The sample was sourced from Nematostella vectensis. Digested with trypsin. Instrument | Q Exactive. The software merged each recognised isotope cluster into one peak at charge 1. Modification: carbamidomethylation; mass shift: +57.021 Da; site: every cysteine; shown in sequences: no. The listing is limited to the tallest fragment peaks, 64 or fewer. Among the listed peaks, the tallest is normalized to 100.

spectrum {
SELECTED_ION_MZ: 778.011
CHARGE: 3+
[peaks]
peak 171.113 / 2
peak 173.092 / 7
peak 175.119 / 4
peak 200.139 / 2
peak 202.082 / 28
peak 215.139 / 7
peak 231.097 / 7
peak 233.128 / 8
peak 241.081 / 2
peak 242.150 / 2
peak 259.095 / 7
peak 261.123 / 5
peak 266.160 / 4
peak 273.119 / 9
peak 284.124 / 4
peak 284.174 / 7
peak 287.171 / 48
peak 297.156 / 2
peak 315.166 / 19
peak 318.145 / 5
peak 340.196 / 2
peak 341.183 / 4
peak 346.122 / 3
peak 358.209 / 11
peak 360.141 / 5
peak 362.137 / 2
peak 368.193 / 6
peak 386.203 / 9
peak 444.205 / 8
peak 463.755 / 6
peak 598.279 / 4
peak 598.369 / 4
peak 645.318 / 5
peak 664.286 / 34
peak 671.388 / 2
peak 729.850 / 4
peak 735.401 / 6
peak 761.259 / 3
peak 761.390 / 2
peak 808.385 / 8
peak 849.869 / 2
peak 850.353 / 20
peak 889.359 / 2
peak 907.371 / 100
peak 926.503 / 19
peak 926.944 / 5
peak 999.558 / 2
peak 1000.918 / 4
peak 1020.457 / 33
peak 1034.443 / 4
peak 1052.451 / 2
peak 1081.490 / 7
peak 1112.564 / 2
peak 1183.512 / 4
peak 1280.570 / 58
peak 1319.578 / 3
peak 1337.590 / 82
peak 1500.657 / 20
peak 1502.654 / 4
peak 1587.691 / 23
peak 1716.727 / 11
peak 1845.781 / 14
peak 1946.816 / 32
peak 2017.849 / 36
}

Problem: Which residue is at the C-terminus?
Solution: K = lysine.

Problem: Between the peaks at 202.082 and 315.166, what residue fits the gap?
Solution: The residue matching the gap of 113.084 is leucine or isoleucine (L/I), residue mass 113.084.

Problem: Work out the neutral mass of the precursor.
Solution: The value is 2331.011 Da, the product of (m/z − 1.00728) and 3.

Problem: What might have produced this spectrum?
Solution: SGGIATEESYGPYLGADGYCHK
Est. probability: 99%

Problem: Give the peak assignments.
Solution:
- y2, 284.17
- y3, 444.21
- y5, 664.29
- y7, 850.35
- y8, 907.37
- y9, 1020.46
- y10, 1183.51
- y11, 1280.57
- y12, 1337.59
- y13, 1500.66
- y14, 1587.69
- y15, 1716.73
- y16, 1845.78
- y17, 1946.82
- y18, 2017.85
- b3, 202.08
- b4, 315.17
- b5, 386.20
- b11, 1052.45
- y2-H2O, 266.16
- y8-H2O, 889.36
- y12-H2O, 1319.58
- y15-H2O++, 849.87
- y18-NH3++, 1000.92
- b4-H2O, 297.16
- b5-H2O, 368.19
- b7-H2O, 598.28
- b11-H2O, 1034.44
- a4, 287.17
- a5, 358.21
- internal GI, 171.11
- internal AT, 173.09
- internal TE, 231.10
- internal PY-CO, 233.13
- internal EE-H2O, 241.08
- internal GIA, 242.15
- internal EE, 259.10
- internal PY, 261.12
- internal YGP, 318.15
- internal EES, 346.12
- internal TEE, 360.14